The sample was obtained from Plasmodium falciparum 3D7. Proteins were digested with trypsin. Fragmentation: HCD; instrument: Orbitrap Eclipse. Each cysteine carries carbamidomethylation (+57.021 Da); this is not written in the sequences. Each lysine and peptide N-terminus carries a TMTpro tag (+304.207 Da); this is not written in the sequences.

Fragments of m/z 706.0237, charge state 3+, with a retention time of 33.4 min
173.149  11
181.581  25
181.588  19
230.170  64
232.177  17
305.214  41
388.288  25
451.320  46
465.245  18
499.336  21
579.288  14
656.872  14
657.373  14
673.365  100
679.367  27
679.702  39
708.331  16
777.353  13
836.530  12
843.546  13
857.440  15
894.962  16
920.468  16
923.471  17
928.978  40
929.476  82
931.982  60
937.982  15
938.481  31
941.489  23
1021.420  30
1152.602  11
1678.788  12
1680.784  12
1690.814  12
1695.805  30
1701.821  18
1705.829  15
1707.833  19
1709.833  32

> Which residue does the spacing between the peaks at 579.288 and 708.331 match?
The match is glutamate (E): gap 129.043, residue mass 129.043.

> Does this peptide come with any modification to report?
Yes - phosphorylation on S4.

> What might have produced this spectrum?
{"CNES(+79.97)EDNKK": "99%"}

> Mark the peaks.
673.365 = parent-98^3+ | 451.320 = y_1 | 305.214 = whole tag | 1021.420 = b_6-98 | 499.336 = y_3^2+ | 465.245 = b_1 | 708.331 = b_3 | 579.288 = b_2 | 777.353 = b_4-98

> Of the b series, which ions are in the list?
b1, b2 and b3.

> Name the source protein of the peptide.
Uncharacterized protein (PF3D7_0910200, Q8I350), residues 2685 to 2693.